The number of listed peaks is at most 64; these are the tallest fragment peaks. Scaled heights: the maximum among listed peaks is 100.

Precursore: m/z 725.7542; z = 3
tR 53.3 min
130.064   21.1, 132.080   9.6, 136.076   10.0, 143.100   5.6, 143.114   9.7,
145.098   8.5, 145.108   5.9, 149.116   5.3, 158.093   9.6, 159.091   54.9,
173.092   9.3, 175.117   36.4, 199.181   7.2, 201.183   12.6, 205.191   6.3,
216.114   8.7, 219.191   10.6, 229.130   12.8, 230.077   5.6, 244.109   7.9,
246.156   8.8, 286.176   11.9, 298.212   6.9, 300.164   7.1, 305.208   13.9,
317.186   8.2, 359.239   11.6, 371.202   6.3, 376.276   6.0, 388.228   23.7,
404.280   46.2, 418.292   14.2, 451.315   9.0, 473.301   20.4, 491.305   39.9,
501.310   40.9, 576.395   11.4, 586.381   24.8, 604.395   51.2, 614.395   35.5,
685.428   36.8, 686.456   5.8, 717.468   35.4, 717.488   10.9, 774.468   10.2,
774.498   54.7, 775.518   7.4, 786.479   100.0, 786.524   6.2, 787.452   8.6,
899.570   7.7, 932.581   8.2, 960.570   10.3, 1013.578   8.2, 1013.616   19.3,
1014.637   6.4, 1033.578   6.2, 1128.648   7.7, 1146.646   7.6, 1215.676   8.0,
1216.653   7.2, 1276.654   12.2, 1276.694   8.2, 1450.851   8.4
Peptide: [+304.2054]-VSLLGWSDGGITALIAAAR
Confidence: 90%
Chemical formula: C91[13C]7H163N26[15N]O28
Precursor error: +1.9 ppm
Bonds covered: 16 of 18
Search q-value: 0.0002
Identified fragments: 145.098 -> int TA-CO; 158.093 -> y1-NH3; 159.091 -> immonium W; 173.092 -> int TA; 175.117 -> y1; 216.114 -> int GW-CO; 229.130 -> y2-NH3; 230.077 -> int DGG; 244.109 -> int GW; 246.156 -> y2; 286.176 -> int ITA; 298.212 -> int ALI; 300.164 -> y3-NH3; 371.202 -> y4-NH3; 388.228 -> y4; 404.280 -> b1; 473.301 -> b2-H2O; 491.305 -> b2; 501.310 -> y5; 576.395 -> a3; 586.381 -> b3-H2O; 604.395 -> b3; 614.395 -> y6; 685.428 -> y7; 717.488 -> b4; 774.498 -> b5; 786.479 -> y8; 899.570 -> y9; 932.581 -> a6; 960.570 -> b6; 1013.616 -> y11; 1128.648 -> y12; 1215.676 -> y13; 1276.694 -> b10

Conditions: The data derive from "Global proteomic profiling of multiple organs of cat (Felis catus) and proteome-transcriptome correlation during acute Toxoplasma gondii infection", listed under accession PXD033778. The biological source of the sample is Felis catus. Sample details: time: 7 days post-infection. Digestion was done with trypsin. Which instrument? TripleTOF 5600.